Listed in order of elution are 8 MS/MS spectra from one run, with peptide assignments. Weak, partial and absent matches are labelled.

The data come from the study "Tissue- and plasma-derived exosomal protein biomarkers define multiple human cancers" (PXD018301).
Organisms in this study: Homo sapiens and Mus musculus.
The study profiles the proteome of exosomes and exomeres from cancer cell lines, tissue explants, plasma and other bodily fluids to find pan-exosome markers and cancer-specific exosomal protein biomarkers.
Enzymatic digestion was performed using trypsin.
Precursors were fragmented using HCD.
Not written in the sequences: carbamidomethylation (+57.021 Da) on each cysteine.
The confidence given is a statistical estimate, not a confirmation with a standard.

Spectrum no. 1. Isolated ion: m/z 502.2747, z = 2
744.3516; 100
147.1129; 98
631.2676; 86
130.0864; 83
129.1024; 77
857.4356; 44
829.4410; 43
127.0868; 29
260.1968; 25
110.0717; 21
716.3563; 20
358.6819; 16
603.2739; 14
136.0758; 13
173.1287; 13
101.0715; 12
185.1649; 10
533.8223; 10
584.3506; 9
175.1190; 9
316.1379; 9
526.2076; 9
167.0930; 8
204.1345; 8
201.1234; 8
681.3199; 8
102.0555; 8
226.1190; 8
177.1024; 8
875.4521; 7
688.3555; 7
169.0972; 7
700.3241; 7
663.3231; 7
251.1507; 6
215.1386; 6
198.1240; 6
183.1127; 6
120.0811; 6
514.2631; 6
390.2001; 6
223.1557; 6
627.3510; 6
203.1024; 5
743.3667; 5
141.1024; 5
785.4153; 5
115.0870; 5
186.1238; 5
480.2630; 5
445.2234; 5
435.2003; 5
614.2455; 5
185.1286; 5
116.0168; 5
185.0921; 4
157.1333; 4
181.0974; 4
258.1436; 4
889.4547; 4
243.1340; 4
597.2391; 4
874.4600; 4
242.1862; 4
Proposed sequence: TERDELLK [80%]
Observed mass: 1002.535 Da
Fragment ions:
imm E	102.0555
y1-H2O	129.1024
y1-NH3	130.0864
y1	147.1129
a2	203.1024
int(EL-CO)	215.1386
y2-H2O	242.1862
int(EL)	243.1340
y2	260.1968
b5^2	316.1379
int(RDEL)	514.2631
a5	603.2739
b5-NH3	614.2455
b5	631.2676
a6	716.3563
b6	744.3516
a7	829.4410
b7	857.4356

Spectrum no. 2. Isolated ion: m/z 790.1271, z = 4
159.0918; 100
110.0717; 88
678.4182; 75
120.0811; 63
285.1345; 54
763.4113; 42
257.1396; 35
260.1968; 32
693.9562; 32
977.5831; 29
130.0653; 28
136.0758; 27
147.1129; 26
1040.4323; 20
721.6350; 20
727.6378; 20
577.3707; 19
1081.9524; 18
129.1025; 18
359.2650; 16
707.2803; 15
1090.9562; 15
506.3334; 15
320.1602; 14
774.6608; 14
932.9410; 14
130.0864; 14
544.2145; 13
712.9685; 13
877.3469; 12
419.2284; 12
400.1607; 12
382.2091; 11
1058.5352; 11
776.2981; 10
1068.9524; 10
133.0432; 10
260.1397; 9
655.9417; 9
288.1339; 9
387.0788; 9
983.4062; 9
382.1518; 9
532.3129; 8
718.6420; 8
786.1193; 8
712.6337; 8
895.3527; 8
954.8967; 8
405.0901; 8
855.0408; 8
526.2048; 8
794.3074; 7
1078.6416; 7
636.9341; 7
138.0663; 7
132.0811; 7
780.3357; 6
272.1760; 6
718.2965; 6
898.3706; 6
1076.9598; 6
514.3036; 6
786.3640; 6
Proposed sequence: HFDGSYSTFGEHRGNSEGNTWLTAFVLK [99%]
Mods: none | Monoisotopic mass: 3156.4690 Da | Precursor error: +3.3 ppm | Bond coverage: 17 of 27 | From protein: Alpha-2-macroglobulin (A2M, Q7SIH1) | Observed mass: 3156.479 Da | Order not fixed by the main ion series: H1-F2, G4-S5, G10-E17, W21-L22
Fragment ions:
imm H	110.0717
imm F	120.0811
y1-H2O	129.1025
y1-NH3	130.0864
imm Y	136.0758
y1	147.1129
imm W	159.0918
a2	257.1396
int(TW-CO)	260.1397
y2	260.1968
b2	285.1345
int(TW)	288.1339
int(TAF)	320.1602
y3	359.2650
b3-H2O	382.1518
b3	400.1607
int(TAFV)	419.2284
y4	506.3334
b5-H2O	526.2048
b5	544.2145
y5	577.3707
b17^3	636.9341
b18^3	655.9417
y6	678.4182
b19^3	693.9562
b6	707.2803
b20^3	727.6378
b7-H2O	776.2981
b7	794.3074
b8-H2O	877.3469
b8	895.3527
b17^2	954.8967
y8	977.5831
b18^2	983.4062
b19^2	1040.4323
y19^2	1058.5352
b20-H2O^2	1081.9524
b20^2	1090.9562

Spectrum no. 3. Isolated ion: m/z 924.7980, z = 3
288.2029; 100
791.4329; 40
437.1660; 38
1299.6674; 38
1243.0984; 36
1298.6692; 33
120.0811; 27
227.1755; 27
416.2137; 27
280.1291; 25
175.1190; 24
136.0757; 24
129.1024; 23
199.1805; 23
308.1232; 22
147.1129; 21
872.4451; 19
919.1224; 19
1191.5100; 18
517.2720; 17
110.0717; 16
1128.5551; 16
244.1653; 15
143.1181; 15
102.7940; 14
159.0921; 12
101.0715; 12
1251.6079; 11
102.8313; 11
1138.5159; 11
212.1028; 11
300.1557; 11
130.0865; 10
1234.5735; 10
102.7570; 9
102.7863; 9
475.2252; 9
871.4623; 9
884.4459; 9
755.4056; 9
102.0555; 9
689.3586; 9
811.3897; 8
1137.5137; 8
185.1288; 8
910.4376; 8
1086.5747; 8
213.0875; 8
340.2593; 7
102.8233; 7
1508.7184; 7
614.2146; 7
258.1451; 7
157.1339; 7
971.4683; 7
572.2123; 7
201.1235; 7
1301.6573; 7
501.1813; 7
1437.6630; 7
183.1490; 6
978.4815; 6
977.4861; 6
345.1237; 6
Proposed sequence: NREILEESLRLLDEEEATDNDLR [90%]
Mods: none | Monoisotopic mass: 2771.3573 Da | Precursor error: +5.3 ppm | Bond coverage: 7 of 22 | From protein: Programmed cell death 6-interacting protein (Pdcd6ip, Q9WU78) | Observed mass: 2771.372 Da | Order not fixed by the main ion series: N1-R2, E3-E6, S8-D13, E14-D19, N20-D21
Fragment ions:
imm E	102.0555
y1	175.1190
y2	288.2029
y4	517.2720
b6	755.4056
b13^2	791.4329
b7	884.4459
prec-NH3^3	919.1224
b19^2	1128.5551
y10	1191.5100
b21-NH3^2	1234.5735
b21^2	1243.0984
y21^2	1251.6079

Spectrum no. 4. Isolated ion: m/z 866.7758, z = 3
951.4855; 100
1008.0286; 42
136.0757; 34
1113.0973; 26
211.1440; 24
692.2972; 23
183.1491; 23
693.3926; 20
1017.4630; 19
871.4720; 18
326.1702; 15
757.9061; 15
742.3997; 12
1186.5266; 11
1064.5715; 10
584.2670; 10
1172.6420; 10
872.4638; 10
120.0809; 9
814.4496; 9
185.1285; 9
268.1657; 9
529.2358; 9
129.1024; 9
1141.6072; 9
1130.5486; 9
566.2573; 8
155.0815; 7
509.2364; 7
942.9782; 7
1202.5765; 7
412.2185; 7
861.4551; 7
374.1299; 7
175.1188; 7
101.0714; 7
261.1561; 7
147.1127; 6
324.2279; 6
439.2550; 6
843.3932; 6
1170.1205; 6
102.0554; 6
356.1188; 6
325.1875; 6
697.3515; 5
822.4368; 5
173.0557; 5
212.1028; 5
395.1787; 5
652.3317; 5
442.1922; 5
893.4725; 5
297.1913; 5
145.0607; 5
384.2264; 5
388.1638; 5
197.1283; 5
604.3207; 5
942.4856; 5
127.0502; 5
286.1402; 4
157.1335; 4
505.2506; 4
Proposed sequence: GDSGGPLICNIEGRPTLSGIVSWGR [99%]
Mods: only the fixed ones | Monoisotopic mass: 2597.3020 Da | Precursor error: +1.4 ppm | Bond coverage: 16 of 24 | From protein: Urokinase-type plasminogen activator (Plau, P06869) | Observed mass: 2597.306 Da | Order not fixed by the main ion series: G1-D2, G13-R14, P15-L17, S18-I20, S22-G24
Fragment ions:
imm E	102.0554
a2	145.0607
int(GP)	155.0815
b2	173.0557
y1	175.1188
int(PL-CO)	183.1491
int(PL)	211.1440
int(GGP)	212.1028
int(GPL)	268.1657
int(PLI)	324.2279
int(GGPL)	325.1875
b5-H2O	356.1188
b5	374.1299
int(ICN)	388.1638
y4	505.2506
b7-H2O	566.2573
b7	584.2670
y5	604.3207
y13^2	693.3926
b8	697.3515
y14^2	757.9061
y15^2	814.4496
y8	861.4551
y16^2	871.4720
y17-H2O^2	942.4856
y17-NH3^2	942.9782
y17^2	951.4855
y18^2	1008.0286
y19^2	1064.5715
y20^2	1113.0973
y21^2	1141.6072
y22^2	1170.1205
y11	1172.6420

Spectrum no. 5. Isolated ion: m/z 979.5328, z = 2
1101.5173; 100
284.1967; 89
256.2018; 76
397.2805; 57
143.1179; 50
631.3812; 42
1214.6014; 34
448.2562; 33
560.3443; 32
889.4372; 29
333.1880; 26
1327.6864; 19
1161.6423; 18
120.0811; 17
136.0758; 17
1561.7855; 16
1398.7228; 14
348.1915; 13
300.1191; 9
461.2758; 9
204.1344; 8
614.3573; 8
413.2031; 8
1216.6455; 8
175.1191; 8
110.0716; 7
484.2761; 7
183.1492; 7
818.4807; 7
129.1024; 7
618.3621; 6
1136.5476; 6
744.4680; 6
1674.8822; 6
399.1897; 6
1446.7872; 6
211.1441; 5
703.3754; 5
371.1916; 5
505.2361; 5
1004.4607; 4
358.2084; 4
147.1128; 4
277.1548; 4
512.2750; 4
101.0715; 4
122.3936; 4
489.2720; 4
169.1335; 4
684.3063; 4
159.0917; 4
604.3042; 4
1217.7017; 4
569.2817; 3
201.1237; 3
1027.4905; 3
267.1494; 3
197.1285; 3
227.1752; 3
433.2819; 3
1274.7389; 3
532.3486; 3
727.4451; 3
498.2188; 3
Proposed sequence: LPSDVTEGEVISLGLPFGK [90%]
Mods: none | Monoisotopic mass: 1957.0408 Da | Precursor error: +5.2 ppm | Bond coverage: 9 of 18 | From protein: Polypyrimidine tract-binding protein 1 (Ptbp1, P17225) | Observed mass: 1957.051 Da | Order not fixed by the main ion series: L1-P2, S3-D4, T6-V10, S12-L13, G14-L15, P16-F17
Fragment ions:
imm F	120.0811
y1-H2O	129.1024
y1	147.1128
a2	183.1492
y2	204.1344
b2	211.1441
b4	413.2031
y4	448.2562
a5	484.2761
b5	512.2750
y6	618.3621
y8	818.4807
b10	1027.4905
y14	1446.7872

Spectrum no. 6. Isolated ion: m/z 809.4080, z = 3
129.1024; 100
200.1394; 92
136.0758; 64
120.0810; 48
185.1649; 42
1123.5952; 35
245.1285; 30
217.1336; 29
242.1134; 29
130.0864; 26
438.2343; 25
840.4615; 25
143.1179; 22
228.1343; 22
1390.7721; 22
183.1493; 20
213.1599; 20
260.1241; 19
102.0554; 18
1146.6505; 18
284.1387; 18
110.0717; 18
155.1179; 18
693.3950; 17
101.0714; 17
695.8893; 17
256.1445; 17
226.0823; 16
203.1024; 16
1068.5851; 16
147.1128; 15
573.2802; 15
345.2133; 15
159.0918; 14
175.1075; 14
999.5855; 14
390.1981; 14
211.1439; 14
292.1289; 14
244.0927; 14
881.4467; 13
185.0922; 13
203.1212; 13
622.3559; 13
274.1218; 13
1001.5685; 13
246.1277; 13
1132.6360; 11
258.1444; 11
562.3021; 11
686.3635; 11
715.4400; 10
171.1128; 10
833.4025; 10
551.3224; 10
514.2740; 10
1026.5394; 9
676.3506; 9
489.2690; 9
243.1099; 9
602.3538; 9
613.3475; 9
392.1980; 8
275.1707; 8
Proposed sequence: IVGGEFTEVENQPWFAAIYQK [99%]
Mods: none | Monoisotopic mass: 2425.1954 Da | Precursor error: +2.8 ppm | Bond coverage: 11 of 20 | From protein: Urokinase-type plasminogen activator (Plau, P06869) | Observed mass: 2425.202 Da | Order not fixed by the main ion series: I1-V2, G3-E8, V9-Q12
Fragment ions:
imm Q	101.0714
imm E	102.0554
imm F	120.0810
y1-H2O	129.1024
y1-NH3	130.0864
imm Y	136.0758
y1	147.1128
imm W	159.0918
a2	185.1649
b2	213.1599
int(GGE-H2O)	226.0823
int(GGE)	244.0927
y2-NH3	258.1444
y2	275.1707
y3	438.2343
y4	551.3224
y9^2	562.3021
int(PWFAA)	573.2802
y5	622.3559
int(PWFAAI)	686.3635
y6	693.3950
b8	833.4025
y7	840.4615
y8	1026.5394
y9	1123.5952

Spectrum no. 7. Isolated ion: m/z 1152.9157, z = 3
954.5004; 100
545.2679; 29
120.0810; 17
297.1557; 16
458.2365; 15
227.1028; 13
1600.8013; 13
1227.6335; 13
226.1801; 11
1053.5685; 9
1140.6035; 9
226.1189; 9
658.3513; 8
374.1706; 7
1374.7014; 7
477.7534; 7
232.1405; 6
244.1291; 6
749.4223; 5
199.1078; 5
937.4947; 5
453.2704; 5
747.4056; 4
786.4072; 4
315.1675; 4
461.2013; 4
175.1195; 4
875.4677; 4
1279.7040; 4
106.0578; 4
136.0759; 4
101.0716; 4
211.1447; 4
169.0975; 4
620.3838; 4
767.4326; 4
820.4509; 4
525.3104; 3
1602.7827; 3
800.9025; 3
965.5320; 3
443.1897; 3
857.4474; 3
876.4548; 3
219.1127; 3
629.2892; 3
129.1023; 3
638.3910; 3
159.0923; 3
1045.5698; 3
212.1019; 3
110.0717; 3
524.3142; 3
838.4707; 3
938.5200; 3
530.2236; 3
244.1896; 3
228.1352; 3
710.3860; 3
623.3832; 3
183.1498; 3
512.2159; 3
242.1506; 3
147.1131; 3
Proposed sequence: AATAPLLEAVDNLSAFASNPEFSSVPAQISPEGR [99%]
Mods: none | Monoisotopic mass: 3455.7209 Da | Precursor error: +1.3 ppm | Bond coverage: 18 of 33 | From protein: Talin-1 (Tln1, P26039) | Observed mass: 3455.725 Da | Order not fixed by the main ion series: A1-T3, P5-L7, V10-N19, P20-E21, P31-E32
Fragment ions:
imm Q	101.0716
imm F	120.0810
int(AP)	169.0975
y1	175.1195
int(PL-CO)	183.1498
int(PE-CO)	199.1078
int(PL)	211.1447
int(NP)	212.1019
int(AF)	219.1127
b3-H2O	226.1189
int(PE)	227.1028
int(NL)	228.1352
y2	232.1405
int(QI)	242.1506
b3	244.1291
b4-H2O	297.1557
b4	315.1675
int(PEF)	374.1706
int(PLLE)	453.2704
y4	458.2365
int(PEFS)	461.2013
y9^2	477.7534
y5	545.2679
b7-H2O	620.3838
b7	638.3910
y6	658.3513
b8-H2O	749.4223
b8	767.4326
y7	786.4072
y15^2	800.9025
b9-H2O	820.4509
b9	838.4707
y8	857.4474
y9	954.5004
y10	1053.5685
y11	1140.6035
y12	1227.6335
y13	1374.7014
y15	1600.8013

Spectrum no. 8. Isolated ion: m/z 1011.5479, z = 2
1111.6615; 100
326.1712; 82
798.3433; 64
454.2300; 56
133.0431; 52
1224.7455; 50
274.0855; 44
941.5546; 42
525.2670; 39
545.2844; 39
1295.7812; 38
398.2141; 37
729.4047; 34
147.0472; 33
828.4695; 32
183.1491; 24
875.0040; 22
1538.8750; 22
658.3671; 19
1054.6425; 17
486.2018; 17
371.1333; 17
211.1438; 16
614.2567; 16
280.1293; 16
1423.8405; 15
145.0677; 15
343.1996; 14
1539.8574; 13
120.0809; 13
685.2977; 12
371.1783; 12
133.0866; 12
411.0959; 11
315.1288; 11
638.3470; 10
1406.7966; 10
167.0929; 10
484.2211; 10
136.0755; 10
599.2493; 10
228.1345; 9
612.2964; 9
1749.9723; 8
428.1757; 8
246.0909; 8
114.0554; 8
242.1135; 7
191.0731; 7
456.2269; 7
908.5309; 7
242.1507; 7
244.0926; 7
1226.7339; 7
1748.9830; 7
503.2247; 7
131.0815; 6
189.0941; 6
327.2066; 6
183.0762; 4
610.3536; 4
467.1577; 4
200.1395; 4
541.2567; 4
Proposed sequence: YTGYGNAAGLLAARGLLAGGR [60%]
Observed mass: 2021.081 Da
Fragment ions:
imm Y	136.0755
b8	798.3433
y10	941.5546
y11	1054.6425
y13	1224.7455
y14	1295.7812